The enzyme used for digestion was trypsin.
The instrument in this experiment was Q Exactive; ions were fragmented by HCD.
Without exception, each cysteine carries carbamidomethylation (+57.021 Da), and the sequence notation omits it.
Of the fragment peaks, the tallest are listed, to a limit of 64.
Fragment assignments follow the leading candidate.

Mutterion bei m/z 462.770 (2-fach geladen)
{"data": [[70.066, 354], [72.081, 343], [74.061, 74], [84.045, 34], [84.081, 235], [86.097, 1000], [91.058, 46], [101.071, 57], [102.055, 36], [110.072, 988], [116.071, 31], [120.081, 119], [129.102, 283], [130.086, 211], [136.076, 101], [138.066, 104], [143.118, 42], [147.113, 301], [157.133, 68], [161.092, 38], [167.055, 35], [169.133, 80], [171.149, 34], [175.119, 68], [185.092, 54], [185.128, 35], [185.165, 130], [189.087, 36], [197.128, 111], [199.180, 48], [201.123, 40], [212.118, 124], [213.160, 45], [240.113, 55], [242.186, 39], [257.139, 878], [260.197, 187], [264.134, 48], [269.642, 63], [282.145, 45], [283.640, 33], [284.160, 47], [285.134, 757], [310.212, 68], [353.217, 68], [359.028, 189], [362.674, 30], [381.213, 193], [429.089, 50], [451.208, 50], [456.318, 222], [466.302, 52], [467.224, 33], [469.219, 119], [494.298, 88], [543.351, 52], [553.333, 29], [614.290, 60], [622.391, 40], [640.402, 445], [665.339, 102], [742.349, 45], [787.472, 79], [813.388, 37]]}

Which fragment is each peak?
70.07 = immonium P, 72.08 = immonium V, 84.08 = immonium K-NH3, 86.10 = immonium L/I, 110.07 = immonium H, 120.08 = immonium F, 129.10 = y_1-H2O, 130.09 = y_1-NH3, 147.11 = y_1, 169.13 = int. PV-CO, 185.09 = int. PS, 185.17 = int. VL-CO, 197.13 = int. PV, 213.16 = int. VL, 242.19 = y_2-H2O, 257.14 = a_2, 260.20 = y_2, 264.13 = int. PSP-H2O, 282.15 = int. PSP, 283.64 = b_5++, 284.16 = int. SPV, 285.13 = b_2, 310.21 = int. PVL, 381.21 = int. PSPV, 451.21 = b_4-H2O, 456.32 = y_4, 469.22 = b_4, 494.30 = int. PSPVL, 543.35 = y_5, 622.39 = y_6-H2O, 640.40 = y_6, 665.34 = b_6, 787.47 = y_7

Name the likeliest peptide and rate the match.
HFPSPVLK
Confidence in the match: confident, 99%
Alternatives: none close

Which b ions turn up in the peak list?
b2, b4, b5 and b6.

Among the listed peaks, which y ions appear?
y1, y2, y4, y5, y6 and y7.

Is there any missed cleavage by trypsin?
None.